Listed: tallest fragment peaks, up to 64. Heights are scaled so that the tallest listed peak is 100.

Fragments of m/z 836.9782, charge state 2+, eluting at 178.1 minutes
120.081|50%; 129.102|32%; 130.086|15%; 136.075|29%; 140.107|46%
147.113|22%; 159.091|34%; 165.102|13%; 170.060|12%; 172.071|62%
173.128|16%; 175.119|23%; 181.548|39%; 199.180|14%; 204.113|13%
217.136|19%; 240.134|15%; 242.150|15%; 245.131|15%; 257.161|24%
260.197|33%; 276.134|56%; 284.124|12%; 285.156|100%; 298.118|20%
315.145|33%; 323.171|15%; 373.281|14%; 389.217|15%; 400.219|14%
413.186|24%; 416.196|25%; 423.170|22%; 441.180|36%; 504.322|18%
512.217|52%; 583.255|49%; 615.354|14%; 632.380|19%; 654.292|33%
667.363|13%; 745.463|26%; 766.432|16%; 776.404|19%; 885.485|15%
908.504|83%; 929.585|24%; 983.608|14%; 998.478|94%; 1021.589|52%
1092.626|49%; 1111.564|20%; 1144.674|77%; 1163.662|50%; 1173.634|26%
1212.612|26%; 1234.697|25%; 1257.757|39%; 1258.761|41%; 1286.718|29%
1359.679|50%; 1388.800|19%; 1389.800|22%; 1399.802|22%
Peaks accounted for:
- y1-H2O, 129.102
- y1-NH3, 130.086
- y1, 147.113
- b2, 172.071
- a3, 257.161
- y2, 260.197
- b3, 285.156
- y3, 373.281
- internal SQK[+56.0262], 400.219
- b4, 416.196
- y4, 504.322
- y5-NH3, 615.354
- y5, 632.380
- y6, 745.463
- y7, 929.585
- y9, 1144.674
- y10, 1257.757
- y10 M+1, 1258.761
- y11, 1388.800
- y11 M+1, 1389.800
Interpretation: GNIMLSQK[+56.0262]LQMILK [fairly high, 90%]
Mods: propionylation on K8
Molecular formula: C74H133N19O20S2
Precursor error: +0.2 ppm
Share of listed intensity explained: 33%
Protein's organism: Homo sapiens
Neutral mass: 1671.942 Da

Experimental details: Species in the dataset: Escherichia coli and Homo sapiens. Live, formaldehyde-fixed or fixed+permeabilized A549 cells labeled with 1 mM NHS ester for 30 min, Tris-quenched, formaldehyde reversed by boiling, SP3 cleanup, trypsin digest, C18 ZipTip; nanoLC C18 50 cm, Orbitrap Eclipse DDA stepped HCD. The sample: strain: A549; material: cells; treatment: 4% formaldehyde fixation; dose: 1 mM labeling reagent; time: 30 min labeling; medium: Ham's F-12K with 10% FBS. The peptides result from digestion with trypsin. The fragmentation method was HCD, and the measurements were made on Orbitrap Eclipse.